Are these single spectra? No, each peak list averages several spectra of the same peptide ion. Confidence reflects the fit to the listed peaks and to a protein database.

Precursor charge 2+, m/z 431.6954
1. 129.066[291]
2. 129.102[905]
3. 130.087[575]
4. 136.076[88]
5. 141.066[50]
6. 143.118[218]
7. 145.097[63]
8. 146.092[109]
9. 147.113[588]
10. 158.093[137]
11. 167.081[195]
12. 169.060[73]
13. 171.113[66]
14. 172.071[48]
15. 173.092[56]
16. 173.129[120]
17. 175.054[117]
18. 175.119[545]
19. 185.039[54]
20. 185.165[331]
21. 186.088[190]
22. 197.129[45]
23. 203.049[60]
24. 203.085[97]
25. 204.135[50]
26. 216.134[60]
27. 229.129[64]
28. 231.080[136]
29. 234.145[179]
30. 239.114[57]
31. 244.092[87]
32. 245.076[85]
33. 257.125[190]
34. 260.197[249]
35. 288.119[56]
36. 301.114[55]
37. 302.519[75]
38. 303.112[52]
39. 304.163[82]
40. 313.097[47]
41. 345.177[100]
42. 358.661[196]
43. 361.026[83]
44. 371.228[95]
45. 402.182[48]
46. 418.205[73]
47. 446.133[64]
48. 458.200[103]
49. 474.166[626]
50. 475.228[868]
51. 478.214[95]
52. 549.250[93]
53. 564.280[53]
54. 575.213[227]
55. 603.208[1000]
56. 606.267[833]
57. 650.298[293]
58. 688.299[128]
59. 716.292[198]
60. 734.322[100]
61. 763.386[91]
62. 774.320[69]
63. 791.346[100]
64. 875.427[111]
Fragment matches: 129.066 is b2, 158.093 is y1-NH3, 175.119 is y1, 229.129 is a3, 239.114 is b3-H2O, 257.125 is b3, 301.114 is int(GNE), 303.112 is int(MGN), 304.163 is y2, 358.661 is y6-H2O^2+, 418.205 is y3, 458.200 is y4-NH3, 475.228 is y4, 606.267 is y5, 734.322 is y6, 774.320 is y7-NH3, 791.346 is y7
Candidate peptides:
1. AGQMGNER (confident, 99%)
Modifications: none
Calculated monoisotopic mass: 861.3763 Da
Backbone bonds with an ion: 7 of 7
Protein's organism: Escherichia coli

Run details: The sample originates from Escherichia coli. Fragmentation = HCD.